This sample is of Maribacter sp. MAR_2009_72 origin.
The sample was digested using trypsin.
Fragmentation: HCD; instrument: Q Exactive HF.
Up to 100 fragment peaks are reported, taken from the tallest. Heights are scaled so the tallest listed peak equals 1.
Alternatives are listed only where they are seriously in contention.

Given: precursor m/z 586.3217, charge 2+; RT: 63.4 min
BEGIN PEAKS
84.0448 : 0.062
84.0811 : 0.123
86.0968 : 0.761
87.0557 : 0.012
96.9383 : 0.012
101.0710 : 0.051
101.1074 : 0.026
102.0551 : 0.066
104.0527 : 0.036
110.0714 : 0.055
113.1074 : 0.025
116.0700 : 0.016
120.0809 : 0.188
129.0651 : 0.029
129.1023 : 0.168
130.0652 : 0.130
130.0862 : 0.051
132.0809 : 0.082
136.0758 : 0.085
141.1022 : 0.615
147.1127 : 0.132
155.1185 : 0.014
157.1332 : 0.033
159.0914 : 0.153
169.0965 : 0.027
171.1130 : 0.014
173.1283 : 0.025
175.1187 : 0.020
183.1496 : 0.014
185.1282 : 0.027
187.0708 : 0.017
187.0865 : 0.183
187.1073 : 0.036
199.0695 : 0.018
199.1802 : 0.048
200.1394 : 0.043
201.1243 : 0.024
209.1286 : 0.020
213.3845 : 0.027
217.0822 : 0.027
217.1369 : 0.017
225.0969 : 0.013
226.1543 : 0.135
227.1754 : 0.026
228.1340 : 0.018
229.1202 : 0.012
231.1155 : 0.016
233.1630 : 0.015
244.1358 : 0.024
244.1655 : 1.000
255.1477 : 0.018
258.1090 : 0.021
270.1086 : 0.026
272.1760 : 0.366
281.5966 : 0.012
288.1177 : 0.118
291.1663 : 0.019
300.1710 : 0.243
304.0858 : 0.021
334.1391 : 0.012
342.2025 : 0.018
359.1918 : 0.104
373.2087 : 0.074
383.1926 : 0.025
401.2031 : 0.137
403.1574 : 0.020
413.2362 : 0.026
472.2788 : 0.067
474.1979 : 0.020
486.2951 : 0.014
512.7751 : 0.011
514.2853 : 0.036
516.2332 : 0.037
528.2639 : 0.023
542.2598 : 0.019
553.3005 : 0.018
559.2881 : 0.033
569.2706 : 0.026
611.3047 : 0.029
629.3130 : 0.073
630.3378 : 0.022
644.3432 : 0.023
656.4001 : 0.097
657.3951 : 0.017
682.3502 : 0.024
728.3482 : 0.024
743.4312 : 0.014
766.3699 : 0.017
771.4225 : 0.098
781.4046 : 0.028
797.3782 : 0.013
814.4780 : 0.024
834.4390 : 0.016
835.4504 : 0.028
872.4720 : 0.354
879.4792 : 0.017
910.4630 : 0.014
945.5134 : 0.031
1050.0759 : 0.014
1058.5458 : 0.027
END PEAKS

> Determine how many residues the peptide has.
10 amino acid residues.

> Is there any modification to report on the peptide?
Nope.

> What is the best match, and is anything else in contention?
LWTDAIIDPK, very high, 99%

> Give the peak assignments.
84.0811 imm. K-NH3 | 86.0968 imm. L/I | 101.1074 imm. K | 129.1023 y1-H2O | 130.0862 y1-NH3 | 147.1127 y1 | 157.1332 int(AI-CO) | 159.0914 imm. W | 185.1282 int(AI) | 187.0708 int(DA) | 199.0695 int(TD-H2O) | 199.1802 int(II-CO) | 201.1243 int(ID-CO) | 217.0822 int(TD) | 226.1543 y2-H2O | 227.1754 int(II) | 229.1202 int(ID) | 244.1655 y2 | 270.1086 int(TDA-H2O) | 272.1760 a2 | 288.1177 int(TDA) | 300.1710 b2 | 342.2025 int(IID) | 359.1918 y3 | 401.2031 int(TDAI) | 413.2362 int(DAII) | 472.2788 y4 | 474.1979 int(WTDA) | 569.2706 b5-H2O | 656.4001 y6 | 682.3502 b6-H2O | 771.4225 y7 | 872.4720 y8 | 910.4630 b8-H2O | 1058.5458 y9

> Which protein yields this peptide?
Acetyl-CoA carboxylase, carboxyltransferase component (SAMN05192540_2610, A0A1H4QLB3, Maribacter dokdonensis), residues 504 to 513.

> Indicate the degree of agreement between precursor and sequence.
Theory gives m/z 586.3215; the error is then +0.3 ppm.